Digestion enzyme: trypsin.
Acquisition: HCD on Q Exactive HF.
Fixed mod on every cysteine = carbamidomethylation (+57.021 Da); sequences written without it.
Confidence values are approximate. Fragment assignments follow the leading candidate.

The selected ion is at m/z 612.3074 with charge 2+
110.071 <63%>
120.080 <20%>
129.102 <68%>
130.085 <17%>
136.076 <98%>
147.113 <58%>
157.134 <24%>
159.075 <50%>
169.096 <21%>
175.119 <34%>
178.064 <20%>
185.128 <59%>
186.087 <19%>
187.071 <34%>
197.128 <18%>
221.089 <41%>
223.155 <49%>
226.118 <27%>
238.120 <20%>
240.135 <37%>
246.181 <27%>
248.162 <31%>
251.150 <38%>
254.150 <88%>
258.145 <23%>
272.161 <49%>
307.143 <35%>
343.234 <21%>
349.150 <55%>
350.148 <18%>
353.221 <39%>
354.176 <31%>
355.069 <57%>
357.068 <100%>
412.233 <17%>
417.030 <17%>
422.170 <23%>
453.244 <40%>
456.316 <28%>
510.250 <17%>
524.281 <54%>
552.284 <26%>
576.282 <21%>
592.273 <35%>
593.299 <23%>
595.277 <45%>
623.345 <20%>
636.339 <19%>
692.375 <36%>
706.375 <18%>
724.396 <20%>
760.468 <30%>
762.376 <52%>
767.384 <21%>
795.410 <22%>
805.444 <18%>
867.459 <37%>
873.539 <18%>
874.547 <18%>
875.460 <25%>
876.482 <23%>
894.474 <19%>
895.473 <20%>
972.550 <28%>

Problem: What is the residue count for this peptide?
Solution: Number of residues: 11.

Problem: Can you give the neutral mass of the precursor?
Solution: (m/z − 1.00728) × 2 = 1222.600 Da.

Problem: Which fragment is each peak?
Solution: y1-H2O (129.102), y1-NH3 (130.085), Imm-Y (136.076), y1 (147.113), b2 (221.089), y2 (307.143), b3 (349.150), y3 (422.170), y5 (592.273), y7 (762.376), y8 (875.460)

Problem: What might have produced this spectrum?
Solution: YGQLGLGIDCK, secure